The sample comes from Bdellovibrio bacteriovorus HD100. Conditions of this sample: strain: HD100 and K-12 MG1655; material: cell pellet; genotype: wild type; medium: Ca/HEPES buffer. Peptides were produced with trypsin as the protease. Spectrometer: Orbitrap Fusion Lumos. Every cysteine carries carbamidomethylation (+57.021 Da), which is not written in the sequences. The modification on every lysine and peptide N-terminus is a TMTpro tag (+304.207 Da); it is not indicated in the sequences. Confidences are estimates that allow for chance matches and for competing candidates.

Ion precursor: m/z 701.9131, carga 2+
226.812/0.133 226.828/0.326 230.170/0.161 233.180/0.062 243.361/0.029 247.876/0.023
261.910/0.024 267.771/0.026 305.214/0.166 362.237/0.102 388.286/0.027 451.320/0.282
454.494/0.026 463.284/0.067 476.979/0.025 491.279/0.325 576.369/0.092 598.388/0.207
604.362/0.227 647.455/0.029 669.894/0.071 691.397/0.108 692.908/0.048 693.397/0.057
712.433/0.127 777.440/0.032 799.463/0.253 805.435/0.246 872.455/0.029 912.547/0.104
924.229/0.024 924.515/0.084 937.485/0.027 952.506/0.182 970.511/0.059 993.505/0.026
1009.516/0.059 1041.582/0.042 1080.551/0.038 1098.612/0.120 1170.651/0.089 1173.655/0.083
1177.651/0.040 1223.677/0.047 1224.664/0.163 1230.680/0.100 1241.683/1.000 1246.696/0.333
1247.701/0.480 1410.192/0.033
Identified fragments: cleaved tag at 305.214, b1 at 362.237, y1 at 451.320, a2 at 463.284, b2 at 491.279, a3 at 576.369, y2 at 598.388, b3 at 604.362, b4 at 691.397, p-H2O 2+ at 692.908, p-NH3 2+ at 693.397, y3 at 712.433, a5 at 777.440, y4 at 799.463, b5 at 805.435, y5 at 912.547, a6 at 924.515, b6 at 952.506, y6 at 1041.582
Candidates:
- GEISNFK (confidence 0.75)
- GELSNFK (confidence 0.20)
Neutral mass: 1401.812 Da